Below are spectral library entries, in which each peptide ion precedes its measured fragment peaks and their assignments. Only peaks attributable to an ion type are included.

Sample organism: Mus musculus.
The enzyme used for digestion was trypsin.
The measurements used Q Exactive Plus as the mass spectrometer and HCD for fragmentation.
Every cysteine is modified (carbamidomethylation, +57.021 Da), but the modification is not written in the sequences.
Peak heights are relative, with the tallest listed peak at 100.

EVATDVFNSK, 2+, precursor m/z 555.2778
84.045	5	E-H2O immonium
84.081	8	K-NH3 immonium
102.055	13	a1
120.081	17	F immonium
129.102	11	y1-H2O
130.086	3	y1-NH3
145.097	12	internal AT-CO
147.112	13	y1
155.081	8	internal AT-H2O
171.112	3	internal VA
173.092	12	internal AT
201.123	100	a2
202.082	2	internal NS
211.107	17	b2-H2O
217.081	5	internal TD
229.117	13	b2
234.124	2	internal FN-CO
234.144	16	y2
262.118	3	internal FN
270.107	9	internal ATD-H2O
282.144	12	b3-H2O
288.117	7	internal ATD
316.150	2	internal TDV
331.160	8	y3-NH3
348.187	25	y3
349.150	3	internal FNS
383.192	4	b4-H2O
387.185	3	internal VATD
478.226	8	y4-NH3
495.254	34	y4
594.324	29	y5
709.350	41	y6
810.395	33	y7
864.416	4	y8-NH3
881.438	41	y8
How sure: 99%

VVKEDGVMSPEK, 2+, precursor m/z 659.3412
102.055	3	E immonium
129.102	100	y1-H2O
130.086	7	y1-NH3
147.112	24	y1
157.097	12	internal GV
171.149	42	a2
185.092	12	internal SP
199.144	18	b2
227.102	7	internal PE
228.171	6	internal VK
258.145	6	y2-H2O
272.124	4	internal DGV
373.209	27	y3
456.281	5	b4
460.239	19	y4
560.274	23	y10^2
591.279	11	y5
610.314	5	b6-H2O
747.359	22	y7
862.401	26	y8
973.421	6	y9-H2O
991.442	40	y9
1119.528	33	y10
How sure: 99%